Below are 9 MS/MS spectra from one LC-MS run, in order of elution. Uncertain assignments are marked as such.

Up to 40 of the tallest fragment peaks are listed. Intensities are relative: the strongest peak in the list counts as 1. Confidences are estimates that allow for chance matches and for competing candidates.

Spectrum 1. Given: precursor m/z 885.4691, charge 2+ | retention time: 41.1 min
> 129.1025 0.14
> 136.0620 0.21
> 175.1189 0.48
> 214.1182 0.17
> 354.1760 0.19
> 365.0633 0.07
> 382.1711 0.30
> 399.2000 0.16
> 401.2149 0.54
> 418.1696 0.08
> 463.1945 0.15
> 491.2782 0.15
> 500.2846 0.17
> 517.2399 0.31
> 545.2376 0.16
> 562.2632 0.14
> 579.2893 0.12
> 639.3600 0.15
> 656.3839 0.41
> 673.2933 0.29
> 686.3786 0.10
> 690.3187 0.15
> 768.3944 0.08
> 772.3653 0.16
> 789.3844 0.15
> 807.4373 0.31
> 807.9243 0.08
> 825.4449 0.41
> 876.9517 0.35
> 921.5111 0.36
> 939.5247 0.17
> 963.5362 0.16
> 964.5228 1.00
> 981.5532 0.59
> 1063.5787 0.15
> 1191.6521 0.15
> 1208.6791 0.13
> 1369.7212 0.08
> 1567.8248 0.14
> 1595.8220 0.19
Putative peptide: VGGANYQVPVEVRPER 99%
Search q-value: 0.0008 | Source protein: Small ribosomal subunit protein uS7 (rpsG, P21469) | Position in protein: 80-95 | Order not fixed by the main ion series: V1-G3, A4-N5, P9-E11, V12-R13, P14-E15
Labelled peaks:
129.1025 → a(2)
175.1189 → y(1)
214.1182 → b(3)
382.1711 → b(5)-NH3
399.2000 → b(5)
401.2149 → y(3)
491.2782 → y(8)^2
545.2376 → b(6)-NH3
562.2632 → b(6)
639.3600 → y(5)-NH3
656.3839 → y(5)
673.2933 → b(7)-NH3
686.3786 → y(11)^2
690.3187 → b(7)
768.3944 → y(6)-NH3
772.3653 → b(8)-NH3
789.3844 → b(8)
876.9517 → prec-NH3^2
963.5362 → y(8)-H2O
964.5228 → y(8)-NH3
981.5532 → y(8)
1063.5787 → y(9)-NH3
1191.6521 → y(10)-NH3
1208.6791 → y(10)
1369.7212 → b(13)
1567.8248 → a(15)
1595.8220 → b(15)

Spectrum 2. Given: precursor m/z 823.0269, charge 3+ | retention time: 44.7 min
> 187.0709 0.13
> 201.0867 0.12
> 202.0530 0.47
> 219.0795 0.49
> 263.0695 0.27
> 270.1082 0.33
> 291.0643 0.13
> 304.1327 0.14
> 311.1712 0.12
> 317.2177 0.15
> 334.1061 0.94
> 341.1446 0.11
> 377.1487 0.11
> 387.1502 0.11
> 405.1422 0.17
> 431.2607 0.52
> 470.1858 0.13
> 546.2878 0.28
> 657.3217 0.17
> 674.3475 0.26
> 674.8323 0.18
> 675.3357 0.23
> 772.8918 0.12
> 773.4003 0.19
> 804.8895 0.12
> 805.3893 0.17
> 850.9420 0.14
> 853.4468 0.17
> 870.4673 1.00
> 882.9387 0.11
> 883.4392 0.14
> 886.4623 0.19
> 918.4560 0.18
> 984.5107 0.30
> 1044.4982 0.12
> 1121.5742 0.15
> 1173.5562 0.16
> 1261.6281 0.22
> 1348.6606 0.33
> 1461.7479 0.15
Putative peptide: AM[+15.9949]DAEAGVM[+15.9949]ISAS[+79.9663]HNPVQDNGIK 65%; else AM[+15.9949]DAEAGVM[+15.9949]IS[+79.9663]ASHNPVQDNGIK 35%
Same sequence; the site is what is uncertain.
Source protein: Phosphoglucosamine mutase (glmM, O34824) | Position in protein: 88-110
Labelled peaks under the best match:
187.0709 → internal-DA
201.0867 → internal-AE
219.0795 → b(2)
263.0695 → internal-M[+15.9949]D
270.1082 → b(3)-CH4SO
304.1327 → internal-GVM[+15.9949]
311.1712 → internal-NPV
317.2177 → y(3)
334.1061 → b(3)
341.1446 → b(4)-CH4SO
377.1487 → a(4)
387.1502 → internal-DAEA
405.1422 → b(4)
431.2607 → y(4)
470.1858 → b(5)-CH4SO
546.2878 → y(5)
657.3217 → y(6)-NH3
674.3475 → y(6)
674.8323 → y(13)-H3PO4^2
675.3357 → y(13)-H3PO4^2 isotope
804.8895 → y(15)-H3PO4^2
805.3893 → y(15)-H3PO4^2 isotope
853.4468 → y(8)-NH3
870.4673 → y(8)
882.9387 → y(17)-H3PO4^2
883.4392 → y(17)-H3PO4^2 isotope
918.4560 → y(18)-H3PO4^2
984.5107 → y(9)
1121.5742 → y(10)
1261.6281 → y(12)-H3PO4
1348.6606 → y(13)-H3PO4
1461.7479 → y(14)-H3PO4

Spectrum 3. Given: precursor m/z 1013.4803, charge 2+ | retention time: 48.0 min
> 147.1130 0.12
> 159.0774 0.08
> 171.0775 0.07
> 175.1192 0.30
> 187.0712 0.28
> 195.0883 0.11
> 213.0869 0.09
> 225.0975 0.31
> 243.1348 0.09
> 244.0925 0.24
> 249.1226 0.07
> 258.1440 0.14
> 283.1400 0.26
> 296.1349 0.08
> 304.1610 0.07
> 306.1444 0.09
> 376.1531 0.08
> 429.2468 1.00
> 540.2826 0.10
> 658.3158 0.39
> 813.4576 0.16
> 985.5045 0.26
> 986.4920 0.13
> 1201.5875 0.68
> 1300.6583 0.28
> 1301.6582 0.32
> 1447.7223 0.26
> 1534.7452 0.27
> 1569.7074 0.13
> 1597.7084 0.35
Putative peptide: GEGFTSFVSEGDRVEPGQK 99%
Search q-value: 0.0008 | Source protein: PTS system glucose-specific EIICBA component (ptsG, P20166) | Position in protein: 630-648 | Order not fixed by the main ion series: G1-E2, F4-T5, S9-E10, G11-D12, R13-E15, P16-Q18
Labelled peaks:
147.1130 → y(1)
159.0774 → a(2)
187.0712 → b(2)
244.0925 → b(3)
249.1226 → internal-FT
258.1440 → y(2)-NH3
283.1400 → internal-PGQ
306.1444 → internal-GFT
429.2468 → y(4)
540.2826 → y(5)-H2O
813.4576 → y(7)
985.5045 → y(9)
1201.5875 → y(11)
1300.6583 → y(12)
1301.6582 → y(12) isotope
1447.7223 → y(13)
1534.7452 → y(14)
1569.7074 → a(15)
1597.7084 → b(15)

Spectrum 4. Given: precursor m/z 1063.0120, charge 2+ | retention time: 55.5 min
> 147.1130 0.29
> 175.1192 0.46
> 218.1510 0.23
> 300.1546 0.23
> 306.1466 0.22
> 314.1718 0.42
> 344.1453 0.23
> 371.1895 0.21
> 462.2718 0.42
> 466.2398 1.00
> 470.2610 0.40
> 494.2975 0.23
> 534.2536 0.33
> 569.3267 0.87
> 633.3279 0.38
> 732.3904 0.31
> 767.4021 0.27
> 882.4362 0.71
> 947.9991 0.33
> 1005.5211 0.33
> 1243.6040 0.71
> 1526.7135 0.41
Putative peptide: DDLVRPADLYLEGSDQYR 90%
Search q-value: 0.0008 | Source protein: Isoleucine--tRNA ligase (ileS, Q45477) | Position in protein: 542-559 | Order not fixed by the main ion series: V4-R5, P6-A7, L9-D15, Q16-Y17
Labelled peaks:
175.1192 → y(1)
300.1546 → internal-ADL
344.1453 → b(3)
466.2398 → y(3)
767.4021 → b(7)
882.4362 → b(8)
947.9991 → y(16)^2
1243.6040 → y(10)
1526.7135 → y(13)

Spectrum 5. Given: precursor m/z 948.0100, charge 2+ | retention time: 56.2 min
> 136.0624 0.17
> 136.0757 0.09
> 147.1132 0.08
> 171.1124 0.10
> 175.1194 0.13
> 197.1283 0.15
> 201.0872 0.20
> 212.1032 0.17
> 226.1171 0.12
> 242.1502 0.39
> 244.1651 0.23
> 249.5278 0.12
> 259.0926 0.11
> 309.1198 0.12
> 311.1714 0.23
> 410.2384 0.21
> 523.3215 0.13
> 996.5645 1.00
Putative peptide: AGLAEESQIPNVVLETPK 60%
Labelled peaks:
147.1132 → y(1)
171.1124 → internal-GL
201.0872 → internal-AE
212.1032 → internal-PN
242.1502 → b(3)
244.1651 → y(2)
259.0926 → internal-EE
311.1714 → internal-PNV
410.2384 → internal-PNVV
523.3215 → internal-PNVVL
996.5645 → y(9)

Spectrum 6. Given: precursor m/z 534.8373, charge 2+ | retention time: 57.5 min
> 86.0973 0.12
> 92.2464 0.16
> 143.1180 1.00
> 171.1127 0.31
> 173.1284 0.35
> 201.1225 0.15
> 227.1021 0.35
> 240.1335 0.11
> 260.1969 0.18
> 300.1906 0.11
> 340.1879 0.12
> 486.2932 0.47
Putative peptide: AVSLVLPELK 90%
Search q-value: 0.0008 | Source protein: Glyceraldehyde-3-phosphate dehydrogenase 1 (gapA, P09124) | Position in protein: 215-224 | Order not fixed by the main ion series: A1-V2, S3-V5, P7-E8, L9-K10
Labelled peaks:
86.0973 → immonium L/I
143.1180 → a(2)
171.1127 → b(2)
173.1284 → internal-SL-CO
201.1225 → internal-SL
227.1021 → internal-PE
240.1335 → b(3)-H2O
260.1969 → y(2)
300.1906 → y(5)^2
340.1879 → internal-LPE
486.2932 → y(4)

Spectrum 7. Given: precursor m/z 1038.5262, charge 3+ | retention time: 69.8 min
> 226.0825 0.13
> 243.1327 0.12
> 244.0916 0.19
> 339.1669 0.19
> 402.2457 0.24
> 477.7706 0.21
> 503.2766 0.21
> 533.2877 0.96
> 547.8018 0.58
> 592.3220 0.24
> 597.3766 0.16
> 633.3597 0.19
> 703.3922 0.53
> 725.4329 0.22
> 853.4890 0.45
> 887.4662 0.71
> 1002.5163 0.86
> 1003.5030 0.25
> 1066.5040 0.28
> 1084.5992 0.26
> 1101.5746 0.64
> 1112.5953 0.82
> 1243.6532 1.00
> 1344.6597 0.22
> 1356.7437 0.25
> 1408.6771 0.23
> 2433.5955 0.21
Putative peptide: RLVEVQQTSAMLTTFNEVDM[+15.9949]TAVMNLR 90%
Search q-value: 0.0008 | Source protein: Dihydrolipoyllysine-residue succinyltransferase component of 2-oxoglutarate dehydrogenase complex (odhB, P16263) | Position in protein: 202-228 | Order not fixed by the main ion series: R1-V5, S9-A10, T13-F15, N16-V18, D19-T21, A22-V23, N25-R27
Labelled peaks:
226.0825 → internal-NE-H2O
244.0916 → internal-NE
402.2457 → y(3)
477.7706 → b(8)^2
533.2877 → y(4)
547.8018 → b(10)-H2O^2
597.3766 → b(5)
703.3922 → y(6)
725.4329 → b(6)
853.4890 → b(7)
1066.5040 → y(9)
1101.5746 → y(10)-CH4SO
1112.5953 → b(10)
1243.6532 → b(11)
1344.6597 → y(12)-CH4SO
1356.7437 → b(12)
1408.6771 → y(12)

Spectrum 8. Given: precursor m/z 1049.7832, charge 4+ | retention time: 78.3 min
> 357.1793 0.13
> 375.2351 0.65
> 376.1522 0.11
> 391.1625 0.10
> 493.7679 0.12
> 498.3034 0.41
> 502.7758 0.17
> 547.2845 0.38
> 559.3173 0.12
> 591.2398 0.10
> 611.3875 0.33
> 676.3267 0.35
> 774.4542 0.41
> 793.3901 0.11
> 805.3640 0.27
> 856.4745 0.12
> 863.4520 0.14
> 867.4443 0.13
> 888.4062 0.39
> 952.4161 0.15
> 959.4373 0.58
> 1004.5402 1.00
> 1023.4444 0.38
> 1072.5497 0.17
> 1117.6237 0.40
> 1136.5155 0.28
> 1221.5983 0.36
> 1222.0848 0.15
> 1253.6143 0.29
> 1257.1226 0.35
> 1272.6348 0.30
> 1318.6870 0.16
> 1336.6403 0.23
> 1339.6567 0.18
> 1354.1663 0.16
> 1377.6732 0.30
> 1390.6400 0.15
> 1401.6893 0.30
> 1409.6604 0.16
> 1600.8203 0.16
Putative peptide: AAQKVLYTEIFVQEAFNEIEAHAKESLIAM[+15.9949]EEGDSLR 90%
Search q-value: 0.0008 | Source protein: Probable acyl-CoA dehydrogenase (fadE, O32176) | Position in protein: 522-558 | Order not fixed by the main ion series: A1-V5, T8-E9, F11-E25, S26-L27, A29-M30, G33-D34, S35-R37
Labelled peaks:
357.1793 → internal-VQE
375.2351 → y(3)
391.1625 → internal-FNE
493.7679 → b(9)-H2O^2
498.3034 → b(5)
502.7758 → b(9)^2
547.2845 → y(5)
559.3173 → b(10)^2
611.3875 → b(6)
676.3267 → y(6)
774.4542 → b(7)
805.3640 → y(7)
888.4062 → y(8)-CH4SO
959.4373 → y(9)-CH4SO
1004.5402 → b(9)
1023.4444 → y(9)
1117.6237 → b(10)
1136.5155 → y(10)
1272.6348 → y(12)-CH4SO
1336.6403 → y(12)
1401.6893 → y(13)-CH4SO
1600.8203 → y(15)-CH4SO

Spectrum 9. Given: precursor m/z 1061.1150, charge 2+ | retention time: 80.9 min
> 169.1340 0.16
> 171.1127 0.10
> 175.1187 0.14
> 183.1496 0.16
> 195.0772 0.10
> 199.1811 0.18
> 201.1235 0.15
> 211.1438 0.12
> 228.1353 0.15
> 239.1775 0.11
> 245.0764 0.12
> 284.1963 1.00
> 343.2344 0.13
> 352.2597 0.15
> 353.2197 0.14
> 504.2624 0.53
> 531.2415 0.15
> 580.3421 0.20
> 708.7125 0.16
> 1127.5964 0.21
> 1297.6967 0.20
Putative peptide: IGLILGSGLGILADEIENPVK 90%
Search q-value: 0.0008 | Source protein: Purine nucleoside phosphorylase 1 (punA, P46354) | Position in protein: 22-42 | Order not fixed by the main ion series: I1-G2, I4-L9, G10-I11, L12-N18, P19-K21
Labelled peaks:
171.1127 → b(2)
228.1353 → internal-GLG
284.1963 → b(3)
343.2344 → y(3)
1127.5964 → y(10)
1297.6967 → y(12)

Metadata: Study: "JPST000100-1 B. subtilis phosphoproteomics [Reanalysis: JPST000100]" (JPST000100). Source organism: Bacillus subtilis. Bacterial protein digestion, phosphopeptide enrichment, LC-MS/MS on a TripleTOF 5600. Recorded for this sample: extract: phosphopeptide enrichment. The enzyme used for digestion was trypsin. The mass spectrometer used for acquisition was TripleTOF 5600.